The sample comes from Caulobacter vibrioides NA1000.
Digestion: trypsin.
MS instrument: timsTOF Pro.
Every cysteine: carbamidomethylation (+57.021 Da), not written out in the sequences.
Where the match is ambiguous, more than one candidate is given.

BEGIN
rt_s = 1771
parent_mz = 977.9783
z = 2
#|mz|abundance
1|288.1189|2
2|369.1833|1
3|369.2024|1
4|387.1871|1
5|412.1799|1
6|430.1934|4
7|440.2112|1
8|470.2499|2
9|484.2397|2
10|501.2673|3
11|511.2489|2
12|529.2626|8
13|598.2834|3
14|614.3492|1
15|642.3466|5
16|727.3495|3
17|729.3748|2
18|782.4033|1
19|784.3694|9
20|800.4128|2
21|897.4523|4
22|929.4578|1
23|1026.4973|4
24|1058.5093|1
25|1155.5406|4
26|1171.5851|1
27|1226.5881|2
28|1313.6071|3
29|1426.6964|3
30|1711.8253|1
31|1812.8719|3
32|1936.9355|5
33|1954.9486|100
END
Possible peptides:
* AATGEVISAEELGGAETHGR (prob. 0.99)
Chemical formula: C80H131N25O32
Calculated mass: 1953.9392 Da
Mass error: +1.5 ppm
Matched intensity: 93%
Bond coverage: 13 of 19
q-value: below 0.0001
Order taken from the database: G4-E5, G14-E16, H18-R20
Peak labels:
1954.9486	p
784.3694	y_8
529.2626	b_6
642.3466	b_7
1155.5406	y_11
1026.4973	y_10
430.1934	b_5
897.4523	y_9
501.2673	a_6
727.3495	y_7
1812.8719	y_18
1426.6964	y_14
1313.6071	y_13
1226.5881	y_12
511.2489	b_6-H2O
470.2499	y_4
800.4128	b_9
729.3748	b_8
288.1189	TGE internal
782.4033	b_9-H2O
1711.8253	y_17
412.1799	b_5-H2O
929.4578	b_10
387.1871	TGEV internal
1058.5093	b_11
369.2024	y_3
614.3492	a_7
1171.5851	b_12